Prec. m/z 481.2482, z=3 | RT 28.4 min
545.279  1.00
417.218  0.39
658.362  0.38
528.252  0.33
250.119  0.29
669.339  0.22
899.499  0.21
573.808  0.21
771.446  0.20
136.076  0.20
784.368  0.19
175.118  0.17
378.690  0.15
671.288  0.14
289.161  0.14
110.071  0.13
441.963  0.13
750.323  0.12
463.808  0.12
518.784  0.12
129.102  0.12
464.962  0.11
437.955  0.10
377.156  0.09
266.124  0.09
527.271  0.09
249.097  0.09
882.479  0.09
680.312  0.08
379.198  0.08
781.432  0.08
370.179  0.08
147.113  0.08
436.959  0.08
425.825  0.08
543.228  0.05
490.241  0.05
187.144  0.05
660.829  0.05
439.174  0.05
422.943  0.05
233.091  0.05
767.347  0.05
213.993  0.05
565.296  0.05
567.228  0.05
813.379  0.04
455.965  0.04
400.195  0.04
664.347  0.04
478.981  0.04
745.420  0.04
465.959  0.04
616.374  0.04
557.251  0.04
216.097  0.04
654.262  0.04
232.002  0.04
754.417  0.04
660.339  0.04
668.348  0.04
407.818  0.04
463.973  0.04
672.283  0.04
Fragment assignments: y1 +R = 175.12; y2 +N = 289.16; y3 +Q = 417.22; y4 +Q = 545.28; y5 +L = 658.36; y6 +L = 771.45; y7 +Q = 899.50; y8^2 +H = 518.78; y10^2 +YQ = 664.35; b4 = 543.23; b5 +Q = 671.29; b6 +L = 784.37; y3-NH3 = 400.20; y4-H2O = 527.27; y4-NH3 = 528.25; y6-NH3 = 754.42; y7-NH3 = 882.48; b5-NH3 = 654.26; b6-NH3 = 767.35; a2 = 250.12; int QH = 266.12; immonium H = 110.07; immonium Y = 136.08
Candidate peptides:
* NYQHQLLQQNR [99%]
PTMs: none; Molecular formula: C61H96N22O19; Intensity explained: 59%; Bonds covered: 9 of 10; Residues the ladder does not order: Y2-Q3

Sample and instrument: The origin of the sample is Homo sapiens. The protease here was trypsin. Fragmentation mode: HCD.